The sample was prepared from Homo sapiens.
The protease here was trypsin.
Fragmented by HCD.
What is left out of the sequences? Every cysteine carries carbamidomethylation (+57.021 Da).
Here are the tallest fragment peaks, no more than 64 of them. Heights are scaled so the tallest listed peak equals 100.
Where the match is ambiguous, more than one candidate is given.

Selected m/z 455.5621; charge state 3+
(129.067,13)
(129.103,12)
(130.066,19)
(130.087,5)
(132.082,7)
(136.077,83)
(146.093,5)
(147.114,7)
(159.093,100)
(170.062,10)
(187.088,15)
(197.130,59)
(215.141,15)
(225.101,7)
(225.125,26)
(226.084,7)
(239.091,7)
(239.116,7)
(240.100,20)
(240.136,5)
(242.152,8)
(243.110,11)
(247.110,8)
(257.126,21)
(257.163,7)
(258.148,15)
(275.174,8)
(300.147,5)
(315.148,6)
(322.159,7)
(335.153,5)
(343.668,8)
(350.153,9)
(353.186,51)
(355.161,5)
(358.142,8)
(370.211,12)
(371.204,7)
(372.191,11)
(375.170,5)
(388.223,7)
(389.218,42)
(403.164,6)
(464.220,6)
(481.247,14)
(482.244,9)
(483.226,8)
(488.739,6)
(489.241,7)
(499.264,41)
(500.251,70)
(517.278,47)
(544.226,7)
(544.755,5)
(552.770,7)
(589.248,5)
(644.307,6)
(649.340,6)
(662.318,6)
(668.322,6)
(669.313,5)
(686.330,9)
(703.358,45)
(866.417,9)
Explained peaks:
y1 +K	147.11
y2 +Q	275.17
y3 +N	389.22
y4 +Q	517.28
y5 +W	703.36
y6 +Y	866.42
b5	662.32
y1-H2O	129.10
y1-NH3	130.09
y2-H2O	257.16
y2-NH3	258.15
y3-H2O	371.20
y3-NH3	372.19
y4-H2O	499.26
y4-NH3	500.25
y5-NH3	686.33
y5-NH3++	343.67
b2-H2O	225.13
b3-H2O	353.19
b4-H2O	481.25
b5-H2O	644.31
a2	215.14
int LQ	242.15
int QN	243.11
int QQ	257.13
int WQ	315.15
int YW-CO	322.16
int YW	350.15
int LQQ	370.21
immonium Y	136.08
immonium W	159.09
Ranked matches: {"ELQQYWQNQK": "99%"}
Mods: none
Formula: C61H89N17O19
Calculated mass: 1363.6521 Da
Intensity explained: 70%
Protein: Sorting nexin-20 (SNX20, Q7Z614)
Species: Homo sapiens
Neutral mass: 1363.664 Da
Order not shown by the fragments: E1-Q4